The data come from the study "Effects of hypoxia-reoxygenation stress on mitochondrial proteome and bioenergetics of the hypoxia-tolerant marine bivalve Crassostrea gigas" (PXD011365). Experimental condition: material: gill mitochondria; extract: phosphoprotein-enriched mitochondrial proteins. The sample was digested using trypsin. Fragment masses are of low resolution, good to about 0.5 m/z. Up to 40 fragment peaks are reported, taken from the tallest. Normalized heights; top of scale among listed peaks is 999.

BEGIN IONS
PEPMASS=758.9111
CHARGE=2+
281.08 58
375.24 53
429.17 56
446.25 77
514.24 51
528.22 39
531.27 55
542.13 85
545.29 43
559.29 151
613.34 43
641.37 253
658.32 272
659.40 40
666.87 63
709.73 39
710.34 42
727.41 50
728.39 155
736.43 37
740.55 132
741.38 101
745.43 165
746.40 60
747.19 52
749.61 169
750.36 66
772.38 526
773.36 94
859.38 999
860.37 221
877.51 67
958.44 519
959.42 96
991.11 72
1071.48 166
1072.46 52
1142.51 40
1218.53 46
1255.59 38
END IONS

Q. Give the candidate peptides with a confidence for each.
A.
#1 ALNFLVSPGGWIDK | 0.99

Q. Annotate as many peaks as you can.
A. b3-H2O at 281.08, y3 at 375.24, b4-NH3 at 429.17, b4 at 446.25, a5 at 531.27, b5-NH3 at 542.13, b5 at 559.29, b6-NH3 at 641.37, b6 at 658.32, b6 isotope at 659.40, y12(2+) at 666.87, b7-H2O at 727.41, b7-NH3 at 728.39, b7 at 745.43, b7 isotope at 746.40, parent-H2O(2+) at 749.61, y7 at 772.38, y7 isotope at 773.36, y8 at 859.38, y8 isotope at 860.37, y9 at 958.44, y9 isotope at 959.42, y10 at 1071.48, y10 isotope at 1072.46, b11 at 1142.51, y11 at 1218.53, b12 at 1255.59

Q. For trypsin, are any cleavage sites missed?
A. None.

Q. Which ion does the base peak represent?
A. m/z 859.38 = y8; the last 8 residues (SPGGWIDK), charge 1+.

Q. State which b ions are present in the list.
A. b4, b5, b6, b7, b11 and b12.